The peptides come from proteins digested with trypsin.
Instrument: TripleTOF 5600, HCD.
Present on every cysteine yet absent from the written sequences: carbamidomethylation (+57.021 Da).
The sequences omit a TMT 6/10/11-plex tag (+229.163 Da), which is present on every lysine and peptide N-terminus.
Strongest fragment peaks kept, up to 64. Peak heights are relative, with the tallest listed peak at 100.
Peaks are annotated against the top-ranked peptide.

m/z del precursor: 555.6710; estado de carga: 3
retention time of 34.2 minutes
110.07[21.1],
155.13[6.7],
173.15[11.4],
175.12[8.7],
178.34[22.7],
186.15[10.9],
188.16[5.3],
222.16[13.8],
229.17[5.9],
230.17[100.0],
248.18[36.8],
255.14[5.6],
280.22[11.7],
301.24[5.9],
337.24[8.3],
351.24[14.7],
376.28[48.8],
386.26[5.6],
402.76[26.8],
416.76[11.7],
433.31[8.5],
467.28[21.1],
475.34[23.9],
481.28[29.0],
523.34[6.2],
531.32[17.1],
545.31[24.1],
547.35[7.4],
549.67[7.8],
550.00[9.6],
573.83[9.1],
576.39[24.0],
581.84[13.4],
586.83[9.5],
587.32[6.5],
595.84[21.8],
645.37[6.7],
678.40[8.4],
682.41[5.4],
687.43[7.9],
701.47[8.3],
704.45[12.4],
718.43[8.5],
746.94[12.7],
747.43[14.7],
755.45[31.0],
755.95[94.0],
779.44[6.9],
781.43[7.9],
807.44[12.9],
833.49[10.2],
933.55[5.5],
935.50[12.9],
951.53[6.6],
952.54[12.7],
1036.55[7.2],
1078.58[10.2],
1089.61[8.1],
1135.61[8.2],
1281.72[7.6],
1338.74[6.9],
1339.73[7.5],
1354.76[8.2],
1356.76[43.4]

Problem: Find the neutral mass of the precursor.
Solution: The neutral mass is 1663.991 Da, from (m/z − 1.00728) × 3.

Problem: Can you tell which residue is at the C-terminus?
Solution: Lysine [K].

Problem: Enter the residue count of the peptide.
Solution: Length: 8 residues.

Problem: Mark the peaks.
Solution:
ion	m/z
whole tag	230.17
b2²⁺	351.24
y1	376.28
b3²⁺	416.76
y2	475.34
b4²⁺	481.28
b5²⁺	545.31
prec-H2O³⁺	549.67
prec-NH3³⁺	550.00
y3	576.39
b6-H2O²⁺	586.83
b6-NH3²⁺	587.32
b6²⁺	595.84
b7²⁺	645.37
y4-NH3	687.43
b2	701.47
y4	704.45
y5	833.49
y7	1078.58
b5	1089.61

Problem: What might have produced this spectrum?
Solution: KNMEQTVK
Probability correct: 99%

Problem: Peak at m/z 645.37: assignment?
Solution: You are looking at b7²⁺ at m/z 645.37, which corresponds to the first 7 residues (KNMEQTV), charge 2+.